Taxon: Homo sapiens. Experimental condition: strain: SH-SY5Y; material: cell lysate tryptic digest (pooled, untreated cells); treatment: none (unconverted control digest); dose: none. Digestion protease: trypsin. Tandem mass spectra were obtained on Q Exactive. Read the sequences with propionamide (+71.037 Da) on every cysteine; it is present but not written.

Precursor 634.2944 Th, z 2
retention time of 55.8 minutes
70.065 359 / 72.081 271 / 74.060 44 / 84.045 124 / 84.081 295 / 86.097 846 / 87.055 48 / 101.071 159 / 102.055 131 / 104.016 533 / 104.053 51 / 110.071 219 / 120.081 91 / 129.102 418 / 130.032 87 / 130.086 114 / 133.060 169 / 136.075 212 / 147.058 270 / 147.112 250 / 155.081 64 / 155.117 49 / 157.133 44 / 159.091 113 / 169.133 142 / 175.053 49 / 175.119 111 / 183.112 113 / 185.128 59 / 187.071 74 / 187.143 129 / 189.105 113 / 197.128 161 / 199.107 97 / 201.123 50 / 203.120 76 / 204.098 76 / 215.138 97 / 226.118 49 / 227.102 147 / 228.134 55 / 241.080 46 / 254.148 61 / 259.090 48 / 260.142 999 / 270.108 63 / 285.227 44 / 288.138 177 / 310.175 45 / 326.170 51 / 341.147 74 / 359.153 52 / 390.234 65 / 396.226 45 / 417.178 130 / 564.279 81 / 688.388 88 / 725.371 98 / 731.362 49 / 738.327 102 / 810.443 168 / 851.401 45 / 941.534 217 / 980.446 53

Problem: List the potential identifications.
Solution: {"CIELCCGSVK": 0.99}

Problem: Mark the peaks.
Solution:
| m/z | ion |
|---|---|
| 147.112 | y1 +K |
| 390.234 | y4 +GSV |
| 564.279 | y5 +C |
| 738.327 | y6 +C |
| 851.401 | y7 +L |
| 980.446 | y8 +E |
| 288.138 | b2 +CI |
| 417.178 | b3 +E |
| 129.102 | y1-H2O |
| 130.086 | y1-NH3 |
| 147.058 | a1 |
| 260.142 | a2 |
| 72.081 | imm V |
| 84.045 | imm E-H2O |
| 84.081 | imm K-NH3 |
| 86.097 | imm L/I |
| 102.055 | imm E |

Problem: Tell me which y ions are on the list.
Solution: y1, y4, y5, y6, y7 and y8.

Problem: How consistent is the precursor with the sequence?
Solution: The error is -2.2 ppm relative to the theoretical m/z of 634.2958.

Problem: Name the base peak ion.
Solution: The annotation at m/z 260.142 is a2, which stands for the first 2 residues (CI), charge 1+, minus CO.

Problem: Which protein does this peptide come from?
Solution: Sodium/potassium-transporting ATPase subunit alpha-1 (ATP1A1, P05023), residues 459 to 468.